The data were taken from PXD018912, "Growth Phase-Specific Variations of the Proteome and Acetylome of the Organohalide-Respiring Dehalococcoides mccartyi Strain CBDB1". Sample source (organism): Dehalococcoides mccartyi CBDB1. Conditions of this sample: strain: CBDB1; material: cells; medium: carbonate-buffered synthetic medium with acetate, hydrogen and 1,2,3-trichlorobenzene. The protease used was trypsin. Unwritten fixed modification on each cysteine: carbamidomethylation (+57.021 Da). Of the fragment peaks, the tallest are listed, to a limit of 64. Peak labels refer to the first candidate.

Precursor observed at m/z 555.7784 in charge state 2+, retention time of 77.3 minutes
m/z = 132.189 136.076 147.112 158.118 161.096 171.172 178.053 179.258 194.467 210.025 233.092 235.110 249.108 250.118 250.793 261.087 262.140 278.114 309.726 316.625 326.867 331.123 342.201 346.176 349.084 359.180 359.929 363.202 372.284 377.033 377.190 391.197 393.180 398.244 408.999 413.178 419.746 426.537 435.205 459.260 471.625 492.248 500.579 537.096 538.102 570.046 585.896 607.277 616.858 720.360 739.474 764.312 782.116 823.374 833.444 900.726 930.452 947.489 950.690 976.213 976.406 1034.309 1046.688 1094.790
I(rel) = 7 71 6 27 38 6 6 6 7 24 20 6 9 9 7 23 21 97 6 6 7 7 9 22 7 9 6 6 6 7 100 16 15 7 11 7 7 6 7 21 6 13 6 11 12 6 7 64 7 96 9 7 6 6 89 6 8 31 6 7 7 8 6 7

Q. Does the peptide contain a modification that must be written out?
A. No, none.

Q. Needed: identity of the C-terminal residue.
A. Lysine, K.

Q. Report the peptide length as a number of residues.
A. It contains 9 residues.

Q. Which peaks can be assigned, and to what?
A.
m/z 147.112: y1
m/z 262.140: y2
m/z 393.180: y3
m/z 492.248: y4
m/z 607.277: y5
m/z 720.360: y6
m/z 833.444: y7
m/z 947.489: y8
m/z 278.114: b2
m/z 391.197: b3
m/z 930.452: y8-NH3
m/z 261.087: b2-NH3
m/z 250.118: a2
m/z 363.202: a3
m/z 342.201: internal-ILD
m/z 136.076: immonium Y

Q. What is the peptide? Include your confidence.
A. YNILDVMDK - secure

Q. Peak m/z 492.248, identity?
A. That's y4 at m/z 492.248, in other words the last 4 residues (VMDK), charge 1+.

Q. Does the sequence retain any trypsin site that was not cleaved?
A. Zero missed sites.

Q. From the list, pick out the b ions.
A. b2 and b3.